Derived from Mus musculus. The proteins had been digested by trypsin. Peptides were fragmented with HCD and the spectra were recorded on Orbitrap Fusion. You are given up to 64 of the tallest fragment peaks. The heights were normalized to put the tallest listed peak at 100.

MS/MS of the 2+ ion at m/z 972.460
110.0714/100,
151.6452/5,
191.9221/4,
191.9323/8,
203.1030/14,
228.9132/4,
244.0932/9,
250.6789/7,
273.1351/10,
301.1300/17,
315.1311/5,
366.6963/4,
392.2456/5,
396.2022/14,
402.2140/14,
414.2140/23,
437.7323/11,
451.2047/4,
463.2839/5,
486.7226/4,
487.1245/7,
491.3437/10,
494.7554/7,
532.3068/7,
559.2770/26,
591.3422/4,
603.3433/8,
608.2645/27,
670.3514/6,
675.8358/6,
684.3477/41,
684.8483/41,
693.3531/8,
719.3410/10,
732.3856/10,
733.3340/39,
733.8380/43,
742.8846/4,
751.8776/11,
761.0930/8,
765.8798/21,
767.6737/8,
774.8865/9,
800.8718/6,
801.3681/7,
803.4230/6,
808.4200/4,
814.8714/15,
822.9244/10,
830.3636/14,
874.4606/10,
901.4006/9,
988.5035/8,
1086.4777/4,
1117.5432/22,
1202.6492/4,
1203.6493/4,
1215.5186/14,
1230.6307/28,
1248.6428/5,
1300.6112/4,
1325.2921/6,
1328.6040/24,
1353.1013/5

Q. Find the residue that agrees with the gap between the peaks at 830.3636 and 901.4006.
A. The gap equals 71.0370 and corresponds to alanine (A), which has a residue mass of 71.0371.

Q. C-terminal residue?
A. Serine, symbol S.

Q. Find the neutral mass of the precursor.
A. That works out to 1942.905 Da: (m/z − 1.00728) × 2.

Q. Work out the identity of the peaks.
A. 203.1030 y2; 392.2456 b1; 463.2839 b2; 830.3636 b5; 901.4006 b6; 1086.4777 b8; 1215.5186 b9; 1328.6040 b10; 733.3340 b11^2; 814.8714 b12^2; 532.3068 b3-H3PO4; 603.3433 b4-H3PO4; 732.3856 b5-H3PO4; 803.4230 b6-H3PO4; 874.4606 b7-H3PO4; 988.5035 b8-H3PO4; 1117.5432 b9-H3PO4; 1230.6307 b10-H3PO4; 684.3477 b11-H3PO4^2; 765.8798 b12-H3PO4^2; 1300.6112 a10; 244.0932 internal NE; 273.1351 internal HY-CO; 301.1300 internal HY; 315.1311 internal ANE; 414.2140 internal IHY; 110.0714 imm H; 684.8483 b11-H3PO4^2 13C; 733.8380 b11^2 13C

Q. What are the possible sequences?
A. (+304.21)-SAS(+79.97)AEAANEIHYIPS
Estimated probability: 99%

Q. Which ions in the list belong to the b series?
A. b1, b2, b5, b6, b8, b9, b10, b11 and b12.

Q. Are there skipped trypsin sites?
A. Missed sites: 0.